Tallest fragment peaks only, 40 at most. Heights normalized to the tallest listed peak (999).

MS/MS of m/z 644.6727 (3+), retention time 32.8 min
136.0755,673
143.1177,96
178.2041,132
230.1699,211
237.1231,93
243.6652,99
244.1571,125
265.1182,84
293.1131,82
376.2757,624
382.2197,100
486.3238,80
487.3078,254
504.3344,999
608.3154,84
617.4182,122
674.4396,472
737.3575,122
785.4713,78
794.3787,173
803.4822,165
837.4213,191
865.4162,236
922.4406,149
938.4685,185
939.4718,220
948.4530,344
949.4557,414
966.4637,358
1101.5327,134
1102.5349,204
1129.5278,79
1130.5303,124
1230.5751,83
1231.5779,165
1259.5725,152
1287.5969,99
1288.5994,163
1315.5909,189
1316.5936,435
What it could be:
  RPQPEEGATYEGIQK[TMT6plex]: confident
Chemical formula: C81[13C]4H135N22[15N]O28 | Calculated mass: 1930.9951 Da | Precursor mass error: +0.6 ppm | Matched intensity: 75% | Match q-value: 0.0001 | Source protein: Cytosolic 10-formyltetrahydrofolate dehydrogenase (Aldh1l1, Q8R0Y6) | Position in protein: 191-205 | Observed mass: 1930.996 Da | Residues whose order the peaks leave open: R1-Q3, P4-E5
Labelled peaks:
136.0755,673 <Imm-Y>
143.1177,96 <?>
178.2041,132 <?>
230.1699,211 <tag ion>
237.1231,93 <TY-28 internal>
243.6652,99 <?>
244.1571,125 <y(2)-17^2>
265.1182,84 <TY internal>
293.1131,82 <YE internal>
376.2757,624 <y(1)>
382.2197,100 <b(3)>
486.3238,80 <y(2)-18>
487.3078,254 <y(2)-17>
504.3344,999 <y(2)>
608.3154,84 <b(5)>
617.4182,122 <y(3)>
674.4396,472 <y(4)>
737.3575,122 <b(6)>
785.4713,78 <y(5)-18>
794.3787,173 <b(7)>
803.4822,165 <y(5)>
837.4213,191 <a(8)>
865.4162,236 <b(8)>
922.4406,149 <?>
938.4685,185 <a(9)>
939.4718,220 <a(9) M+1>
948.4530,344 <b(9)-18>
949.4557,414 <?>
966.4637,358 <b(9)>
1101.5327,134 <a(10)>
1102.5349,204 <?>
1129.5278,79 <b(10)>
1130.5303,124 <?>
1230.5751,83 <?>
1231.5779,165 <?>
1259.5725,152 <?>
1287.5969,99 <a(12)>
1288.5994,163 <?>
1315.5909,189 <b(12)>
1316.5936,435 <?>

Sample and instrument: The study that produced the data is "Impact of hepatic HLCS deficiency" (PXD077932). Taxon: Mus musculus. Study of how liver-specific loss of the biotin ligase Hlcs, which removes all biotin-dependent carboxylation, changes the liver proteome. Livers of 24 h fasted Hlcs floxed mice injected with eGFP (control) or iCre virus were pooled in one TMT 10-plex set and fractionated into 24 fractions. Experimental condition: run type: fraction series; material: liver; genotype: Hlcs floxed; time: 24 h fasted; tmt mix: eGFP-injected control and iCre-injected Hlcs liver knockout; fraction: 5. The proteins underwent trypsin digestion. Precursors were fragmented using HCD; instrument: Orbitrap Fusion Lumos.